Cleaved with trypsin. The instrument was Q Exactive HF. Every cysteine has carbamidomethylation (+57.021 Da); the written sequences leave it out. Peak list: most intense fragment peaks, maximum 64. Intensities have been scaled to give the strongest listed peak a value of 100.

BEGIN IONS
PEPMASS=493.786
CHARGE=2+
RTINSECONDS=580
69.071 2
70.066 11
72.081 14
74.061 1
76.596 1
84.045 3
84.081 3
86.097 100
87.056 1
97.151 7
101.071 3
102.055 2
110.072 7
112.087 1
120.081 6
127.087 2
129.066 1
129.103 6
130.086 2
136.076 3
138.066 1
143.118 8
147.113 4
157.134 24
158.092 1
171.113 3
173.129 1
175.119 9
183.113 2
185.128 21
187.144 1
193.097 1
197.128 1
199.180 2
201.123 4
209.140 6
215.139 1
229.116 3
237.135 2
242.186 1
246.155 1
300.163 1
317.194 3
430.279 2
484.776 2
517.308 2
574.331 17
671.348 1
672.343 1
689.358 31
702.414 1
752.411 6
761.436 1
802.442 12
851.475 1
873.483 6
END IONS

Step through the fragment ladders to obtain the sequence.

The precursor's neutral mass is 985.557 Da, given m/z 493.786 and charge 2+.

We read the y series from the C-terminus, starting from water plus a proton (19.018):
y1 175.119: +156.101 = R
y2 246.155: +71.036 = A
y3 317.194: +71.039 = A
y4 430.279: +113.085 = L/I
y5 517.308: +87.029 = S
y6 574.331: +57.023 = G
y7 689.358: +115.027 = D
y8 802.442: +113.084 = L/I
y9 873.483: +71.041 = A
Last y ion to MH+: 113.08 = L/I

The sequence assigned to this spectrum is LAIDGSIAAR, and its computed mass is 985.556 Da. The mass differences alone cannot distinguish L from I.

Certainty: secure, 99%
Ions assigned: 86.097 = immonium L/I | 112.087 = immonium R-NH3 | 157.134 = a2 | 158.092 = y1-NH3 | 173.129 = SI-CO internal | 175.119 = y1 | 183.113 = SI-H2O internal | 185.128 = b2 | 201.123 = SI internal | 229.116 = ID internal | 246.155 = y2 | 300.163 = y3-NH3 | 317.194 = y3 | 430.279 = y4 | 484.776 = p-H2O^2 | 517.308 = y5 | 574.331 = y6 | 671.348 = y7-H2O | 689.358 = y7 | 802.442 = y8 | 873.483 = y9